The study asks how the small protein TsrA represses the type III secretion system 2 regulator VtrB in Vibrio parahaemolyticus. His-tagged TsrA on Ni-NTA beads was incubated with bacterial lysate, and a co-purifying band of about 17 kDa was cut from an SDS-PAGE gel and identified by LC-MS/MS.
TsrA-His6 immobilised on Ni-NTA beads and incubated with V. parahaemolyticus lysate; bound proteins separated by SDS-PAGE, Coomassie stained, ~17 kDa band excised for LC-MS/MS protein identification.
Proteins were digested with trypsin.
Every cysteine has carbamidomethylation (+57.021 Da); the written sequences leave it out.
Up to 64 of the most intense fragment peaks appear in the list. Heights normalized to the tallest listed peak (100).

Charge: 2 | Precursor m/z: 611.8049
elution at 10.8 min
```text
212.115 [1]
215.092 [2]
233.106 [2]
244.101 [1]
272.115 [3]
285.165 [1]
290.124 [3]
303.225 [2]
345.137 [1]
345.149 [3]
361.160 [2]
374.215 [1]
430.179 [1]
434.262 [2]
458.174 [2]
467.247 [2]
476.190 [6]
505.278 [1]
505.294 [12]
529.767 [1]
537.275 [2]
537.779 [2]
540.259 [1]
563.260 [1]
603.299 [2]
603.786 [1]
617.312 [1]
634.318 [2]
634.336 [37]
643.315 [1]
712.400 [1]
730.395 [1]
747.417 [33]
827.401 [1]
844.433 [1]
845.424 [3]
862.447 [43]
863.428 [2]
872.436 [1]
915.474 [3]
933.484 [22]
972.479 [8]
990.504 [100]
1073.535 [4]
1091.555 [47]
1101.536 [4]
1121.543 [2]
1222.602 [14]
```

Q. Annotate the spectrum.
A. 537.275 (y4), 634.336 (y5 +P), 747.417 (y6 +L), 374.215 (y6++), 990.504 (y8 +EN), 1091.555 (y9 +T), 476.190 (b4), 617.312 (y5-NH3), 730.395 (y6-NH3), 844.433 (y7-NH3), 972.479 (y8-H2O), 1073.535 (y9-H2O), 458.174 (b4-H2O), 603.299 (parent-NH3++), 1222.602 (parent)

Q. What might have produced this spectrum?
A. MTENLPFSQR, near certain

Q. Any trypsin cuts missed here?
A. Zero missed sites.